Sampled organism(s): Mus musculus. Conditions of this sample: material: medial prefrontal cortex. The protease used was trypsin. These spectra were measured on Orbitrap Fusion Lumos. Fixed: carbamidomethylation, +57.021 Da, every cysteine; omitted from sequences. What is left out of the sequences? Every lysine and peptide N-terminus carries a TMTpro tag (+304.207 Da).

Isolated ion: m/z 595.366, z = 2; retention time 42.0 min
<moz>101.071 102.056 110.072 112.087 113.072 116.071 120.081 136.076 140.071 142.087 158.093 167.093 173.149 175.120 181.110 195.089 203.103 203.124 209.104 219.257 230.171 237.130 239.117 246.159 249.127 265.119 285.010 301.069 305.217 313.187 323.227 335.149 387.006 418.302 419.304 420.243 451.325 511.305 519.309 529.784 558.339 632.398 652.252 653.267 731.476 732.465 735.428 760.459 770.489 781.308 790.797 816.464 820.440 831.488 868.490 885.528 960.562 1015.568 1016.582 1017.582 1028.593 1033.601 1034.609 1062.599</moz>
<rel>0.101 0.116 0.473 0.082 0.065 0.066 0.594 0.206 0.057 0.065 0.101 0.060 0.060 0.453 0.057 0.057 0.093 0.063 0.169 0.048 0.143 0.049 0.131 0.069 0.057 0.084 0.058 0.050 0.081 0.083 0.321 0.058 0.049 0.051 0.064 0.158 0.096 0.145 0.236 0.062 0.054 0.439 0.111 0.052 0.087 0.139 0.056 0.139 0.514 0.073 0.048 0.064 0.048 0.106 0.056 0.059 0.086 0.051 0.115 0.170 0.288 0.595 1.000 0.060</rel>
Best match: DVLQALAR (0.99)
Calculated monoisotopic mass: 1188.7151 Da | Intensity explained: 29% | Organism: Mus musculus | Measured neutral mass: 1188.717 Da | Order not fixed by the main ion series: none
What each peak is: 175.12 y1+ | 246.16 y2+ | 558.34 y5+ | 770.49 y7+ | 420.24 b1+ | 519.31 b2+ | 632.40 b3+ | 760.46 b4+ | 831.49 b5+ | 158.09 y1-NH3+ | 732.47 a4+ | 313.19 int. LQA | 101.07 immonium Q | 112.09 immonium R-NH3 | 305.22 cleaved tag